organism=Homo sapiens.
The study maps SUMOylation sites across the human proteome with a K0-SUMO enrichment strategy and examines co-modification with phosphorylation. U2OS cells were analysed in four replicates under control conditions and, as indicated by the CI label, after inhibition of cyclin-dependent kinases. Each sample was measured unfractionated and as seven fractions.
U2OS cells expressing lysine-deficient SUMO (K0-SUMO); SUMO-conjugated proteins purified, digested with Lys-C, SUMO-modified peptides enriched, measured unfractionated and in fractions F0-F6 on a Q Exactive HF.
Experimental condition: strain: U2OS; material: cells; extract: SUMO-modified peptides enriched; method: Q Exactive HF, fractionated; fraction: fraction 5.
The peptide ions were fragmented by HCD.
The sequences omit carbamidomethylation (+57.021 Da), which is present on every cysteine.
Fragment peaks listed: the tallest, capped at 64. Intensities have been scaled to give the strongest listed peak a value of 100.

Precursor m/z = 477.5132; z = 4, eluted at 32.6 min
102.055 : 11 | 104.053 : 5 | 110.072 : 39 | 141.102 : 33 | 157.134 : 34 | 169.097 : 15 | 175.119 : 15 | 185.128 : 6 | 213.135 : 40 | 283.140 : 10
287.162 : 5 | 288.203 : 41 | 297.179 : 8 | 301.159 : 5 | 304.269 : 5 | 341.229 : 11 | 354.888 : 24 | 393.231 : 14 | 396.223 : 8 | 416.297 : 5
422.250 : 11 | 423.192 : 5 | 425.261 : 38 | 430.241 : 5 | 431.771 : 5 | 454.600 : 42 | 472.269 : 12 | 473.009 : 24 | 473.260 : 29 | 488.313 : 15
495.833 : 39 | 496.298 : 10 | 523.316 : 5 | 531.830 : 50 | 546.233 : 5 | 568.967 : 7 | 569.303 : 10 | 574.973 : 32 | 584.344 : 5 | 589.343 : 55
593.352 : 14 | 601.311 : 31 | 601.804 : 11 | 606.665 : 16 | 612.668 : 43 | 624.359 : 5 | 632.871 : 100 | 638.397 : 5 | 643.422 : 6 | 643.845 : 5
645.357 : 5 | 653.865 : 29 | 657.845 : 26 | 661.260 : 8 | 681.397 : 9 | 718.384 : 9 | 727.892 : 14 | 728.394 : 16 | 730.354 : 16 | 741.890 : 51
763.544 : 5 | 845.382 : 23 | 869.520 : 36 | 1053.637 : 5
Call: ALRMEEDSIRLPAHLR - 99%
Mods: none
Monoisotopic mass: 1906.0207 Da
Intensity explained: 68%
From protein: Transcription factor ETV6 (ETV6, P41212)
Protein positions: 40-55
Protein's organism: Homo sapiens
Order not fixed by the main ion series: R10-L11
Interpreted peaks:
102.055 : 11 [imm. E] | 104.053 : 5 [imm. M] | 110.072 : 39 [imm. H] | 141.102 : 33 [PA-CO internal] | 157.134 : 34 [a2] | 169.097 : 15 [PA internal] | 175.119 : 15 [y1] | 185.128 : 6 [b2] | 213.135 : 40 [y3 2+] | 283.140 : 10 [?]
287.162 : 5 [?] | 288.203 : 41 [y2] | 297.179 : 8 [y5 2+] | 301.159 : 5 [b5 2+] | 304.269 : 5 [?] | 341.229 : 11 [b3] | 354.888 : 24 [y9 3+] | 393.231 : 14 [y10 3+] | 396.223 : 8 [?] | 416.297 : 5 [?]
422.250 : 11 [?] | 423.192 : 5 [b7 2+] | 425.261 : 38 [y3] | 430.241 : 5 [?] | 431.771 : 5 [y7 2+] | 454.600 : 42 [?] | 472.269 : 12 [b4] | 473.009 : 24 [parent-H2O 4+] | 473.260 : 29 [parent-NH3 4+] | 488.313 : 15 [y8 2+]
495.833 : 39 [?] | 496.298 : 10 [y4] | 523.316 : 5 [y9-NH3 2+] | 531.830 : 50 [y9 2+] | 546.233 : 5 [RMEE internal] | 568.967 : 7 [?] | 569.303 : 10 [?] | 574.973 : 32 [y14 3+] | 584.344 : 5 [?] | 589.343 : 55 [y10 2+]
593.352 : 14 [y5] | 601.311 : 31 [b5] | 601.804 : 11 [?] | 606.665 : 16 [?] | 612.668 : 43 [y15 3+] | 624.359 : 5 [?] | 632.871 : 100 [?] | 638.397 : 5 [?] | 643.422 : 6 [?] | 643.845 : 5 [?]
645.357 : 5 [y11-NH3 2+] | 653.865 : 29 [y11 2+] | 657.845 : 26 [b11 2+] | 661.260 : 8 [?] | 681.397 : 9 [?] | 718.384 : 9 [y12 2+] | 727.892 : 14 [?] | 728.394 : 16 [?] | 730.354 : 16 [b6] | 741.890 : 51 [b13 2+]
763.544 : 5 [?] | 845.382 : 23 [b7] | 869.520 : 36 [?] | 1053.637 : 5 [?]